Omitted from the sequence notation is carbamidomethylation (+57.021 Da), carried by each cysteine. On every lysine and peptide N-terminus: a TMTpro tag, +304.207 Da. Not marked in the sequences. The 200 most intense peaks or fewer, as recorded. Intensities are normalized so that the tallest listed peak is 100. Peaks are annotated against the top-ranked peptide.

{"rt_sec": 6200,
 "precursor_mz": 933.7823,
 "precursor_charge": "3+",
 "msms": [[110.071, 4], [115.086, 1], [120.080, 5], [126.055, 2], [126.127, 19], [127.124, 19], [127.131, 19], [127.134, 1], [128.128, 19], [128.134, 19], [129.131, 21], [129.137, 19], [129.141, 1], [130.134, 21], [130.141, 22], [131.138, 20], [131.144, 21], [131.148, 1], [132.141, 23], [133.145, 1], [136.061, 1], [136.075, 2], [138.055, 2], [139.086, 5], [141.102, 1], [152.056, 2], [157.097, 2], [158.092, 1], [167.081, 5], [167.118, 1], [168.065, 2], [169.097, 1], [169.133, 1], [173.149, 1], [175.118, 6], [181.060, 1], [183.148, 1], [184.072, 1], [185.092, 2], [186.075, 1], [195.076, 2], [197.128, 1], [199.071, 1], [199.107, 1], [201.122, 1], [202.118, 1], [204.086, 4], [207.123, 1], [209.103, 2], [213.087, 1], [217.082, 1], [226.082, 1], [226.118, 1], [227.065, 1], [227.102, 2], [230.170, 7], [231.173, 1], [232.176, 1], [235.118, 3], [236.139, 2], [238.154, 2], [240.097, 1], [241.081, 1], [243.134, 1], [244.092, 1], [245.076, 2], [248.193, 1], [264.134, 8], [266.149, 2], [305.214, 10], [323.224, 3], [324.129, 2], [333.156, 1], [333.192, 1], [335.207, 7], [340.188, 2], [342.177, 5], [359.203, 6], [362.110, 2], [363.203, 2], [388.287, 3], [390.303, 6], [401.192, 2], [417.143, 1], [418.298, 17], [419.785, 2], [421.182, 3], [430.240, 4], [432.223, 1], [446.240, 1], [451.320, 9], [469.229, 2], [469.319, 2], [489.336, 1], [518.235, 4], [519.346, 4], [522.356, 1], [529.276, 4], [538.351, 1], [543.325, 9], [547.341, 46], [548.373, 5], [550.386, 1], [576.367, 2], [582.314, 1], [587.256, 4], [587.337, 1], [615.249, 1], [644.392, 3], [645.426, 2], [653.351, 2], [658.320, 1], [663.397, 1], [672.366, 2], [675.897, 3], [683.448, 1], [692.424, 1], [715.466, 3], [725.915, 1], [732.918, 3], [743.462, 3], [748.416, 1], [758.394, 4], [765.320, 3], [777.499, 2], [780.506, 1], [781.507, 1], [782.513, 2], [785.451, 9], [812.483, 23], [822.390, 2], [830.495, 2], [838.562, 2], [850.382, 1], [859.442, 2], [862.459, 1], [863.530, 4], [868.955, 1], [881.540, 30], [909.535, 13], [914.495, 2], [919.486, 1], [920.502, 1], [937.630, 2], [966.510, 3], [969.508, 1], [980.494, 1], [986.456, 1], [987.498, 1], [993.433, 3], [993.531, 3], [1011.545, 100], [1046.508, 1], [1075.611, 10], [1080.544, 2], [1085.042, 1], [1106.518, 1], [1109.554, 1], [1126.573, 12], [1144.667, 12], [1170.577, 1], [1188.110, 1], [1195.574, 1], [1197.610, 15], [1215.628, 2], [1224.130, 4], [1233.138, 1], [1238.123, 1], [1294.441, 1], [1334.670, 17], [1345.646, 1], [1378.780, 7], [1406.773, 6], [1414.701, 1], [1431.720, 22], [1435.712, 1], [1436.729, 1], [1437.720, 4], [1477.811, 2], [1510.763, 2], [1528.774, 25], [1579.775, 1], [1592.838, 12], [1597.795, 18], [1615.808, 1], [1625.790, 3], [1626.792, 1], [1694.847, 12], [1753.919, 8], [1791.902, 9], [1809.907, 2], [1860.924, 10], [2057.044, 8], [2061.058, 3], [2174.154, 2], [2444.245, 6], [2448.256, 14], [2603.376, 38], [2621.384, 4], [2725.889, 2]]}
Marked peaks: 110.071 imm(H), 126.127 reporter ion, 127.124 reporter ion, 127.131 reporter ion, 127.134 reporter ion, 128.128 reporter ion, 128.134 reporter ion, 129.131 reporter ion, 129.137 reporter ion, 129.141 reporter ion, 130.134 reporter ion, 130.141 reporter ion, 131.138 reporter ion, 131.144 reporter ion, 131.148 reporter ion, 132.141 reporter ion, 133.145 reporter ion, 141.102 AP-CO internal, 157.097 PS-CO internal, 158.092 y1-NH3, 167.081 PS-H2O internal, 169.097 AP internal, 169.133 PV-CO internal, 175.118 y1, 185.092 PS internal, 197.128 PV internal, 199.107 EP-CO internal, 207.123 PH-CO internal, 209.103 HA internal, 213.087 DP internal, 227.102 EP internal, 235.118 PH internal, 243.134 EL internal, 305.214 cleaved tag, 324.129 HAD internal, 340.188 PEL internal, 342.177 y3-NH3, 359.203 y3, 362.110 S[Phospho]PP internal, 390.303 a1, 418.298 b1, 421.182 PHAD internal, 430.240 y4, 469.229 PELE internal, 518.235 PPHAD internal, 519.346 a2, 543.325 y5, 547.341 b2, 582.314 PELEL internal, 644.392 b3, 653.351 PELELA internal, 672.366 y6, 715.466 a4, 743.462 b4, 785.451 y7, 812.483 b5-H3PO4, 909.535 b6-H3PO4, 914.495 y8, 993.531 y9-H2O, 1011.545 y9, 1109.554 y10-NH3, 1126.573 y10, 1197.610 y11, 1334.670 y12, 1414.701 y13-NH3, 1431.720 y13, 1510.763 y14-H2O, 1528.774 y14, 1597.795 y15-H3PO4, 1694.847 y16-H3PO4, 1791.902 y17-H3PO4
Best match: LEPVS[Phospho]PPS[Phospho]PPHADPELELAPSR (confidence 99%)
Mods: phosphorylation on S5 and phosphorylation on S8 | Elemental formula: C112[13C]7H190N28[15N]2O43P2 | Bonds covered: 17 of 21 | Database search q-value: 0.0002 | Residues the ladder does not order: S5-S8, P20-S21

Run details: Biological source: Mus musculus. The sample: material: chondrocytes; extract: phosphopeptide enriched (Fe-NTA); fraction: 11. For digestion, trypsin was used. Recorded on Orbitrap Fusion Lumos.